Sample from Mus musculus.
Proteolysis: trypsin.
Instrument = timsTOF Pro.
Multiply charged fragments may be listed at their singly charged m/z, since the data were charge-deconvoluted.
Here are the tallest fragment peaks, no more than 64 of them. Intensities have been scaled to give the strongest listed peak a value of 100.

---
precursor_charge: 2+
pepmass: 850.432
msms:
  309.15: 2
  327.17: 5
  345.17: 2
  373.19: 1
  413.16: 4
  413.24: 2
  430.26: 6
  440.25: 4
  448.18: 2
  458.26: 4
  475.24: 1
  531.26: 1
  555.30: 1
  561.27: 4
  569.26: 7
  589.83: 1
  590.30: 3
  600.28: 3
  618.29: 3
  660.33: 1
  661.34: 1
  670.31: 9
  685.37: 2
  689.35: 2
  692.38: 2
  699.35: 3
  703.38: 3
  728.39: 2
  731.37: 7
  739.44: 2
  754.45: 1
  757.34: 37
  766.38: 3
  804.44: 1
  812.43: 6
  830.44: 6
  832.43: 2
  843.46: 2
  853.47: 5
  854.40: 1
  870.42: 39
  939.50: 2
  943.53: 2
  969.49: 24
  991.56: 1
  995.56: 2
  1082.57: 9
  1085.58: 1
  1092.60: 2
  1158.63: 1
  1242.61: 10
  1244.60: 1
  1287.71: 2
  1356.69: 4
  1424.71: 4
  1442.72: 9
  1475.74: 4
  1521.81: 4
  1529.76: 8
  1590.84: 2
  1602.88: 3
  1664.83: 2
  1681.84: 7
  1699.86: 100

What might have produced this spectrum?
GLSSLC[+57.0215]LVLSTRPHC[+57.0215]
Probability correct: 0.99

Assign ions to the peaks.
327.17	b4-H2O
345.17	b4
373.19	internal C[+57.0215]LV
413.16	y3
430.26	a5
440.25	b5-H2O
448.18	internal SSLC[+57.0215]
458.26	b5
569.26	y4
590.30	a6
600.28	b6-H2O
618.29	b6
670.31	y5
703.38	a7
731.37	b7
757.34	y6
812.43	b8-H2O
830.44	b8
870.42	y7
943.53	b9
969.49	y8
1082.57	y9
1242.61	y10
1287.71	b12
1424.71	y12-H2O
1442.72	y12
1521.81	b14
1529.76	y13
1699.86	precursor

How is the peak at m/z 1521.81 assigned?
The signal at m/z 1521.81 corresponds to b14, namely the first 14 residues (GLSSLCLVLSTRPH), charge 1+.

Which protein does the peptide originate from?
Putative hydrolase DDAH2 (Ddah2, Q99LD8), residues 271 to 285.